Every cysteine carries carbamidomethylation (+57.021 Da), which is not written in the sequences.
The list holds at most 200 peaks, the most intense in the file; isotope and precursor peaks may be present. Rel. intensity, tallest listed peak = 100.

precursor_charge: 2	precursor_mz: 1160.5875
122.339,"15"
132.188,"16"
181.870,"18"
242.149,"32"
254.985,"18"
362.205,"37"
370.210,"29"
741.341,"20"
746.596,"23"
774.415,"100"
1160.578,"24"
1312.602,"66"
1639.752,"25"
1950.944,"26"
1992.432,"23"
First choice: LQQPITLDVYCSQPMAITGGK
Reliability: strong, 90%
Mods: only the fixed ones; Molecular formula: C101H166N26O32S2; Cleavages seen: 6 of 20; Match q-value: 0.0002; Source protein: Tripeptidyl-peptidase 2 (LOC113501996, A0A7E5WG84); Position in protein: 1002-1022; Taxon: Trichoplusia ni; Neutral mass: 2319.160 Da
Peak assignments:
242.149 b2
362.205 y4
370.210 b3
774.415 y8
1160.578 parent^2
1312.602 y12
1639.752 y15
1950.944 y18

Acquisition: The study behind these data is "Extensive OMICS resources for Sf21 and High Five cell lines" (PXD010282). Organisms in this study: Spodoptera frugiperda and Trichoplusia ni. Experimental condition: strain: High Five; material: cells; extract: tryptic peptides, high pH reversed-phase prefractionated; method: MaxQuant Andromeda peak list, HCD FTMS. The digesting enzyme was trypsin. Peaks come from MaxQuant's processed lists, in which most multiply charged fragments are given as 1+.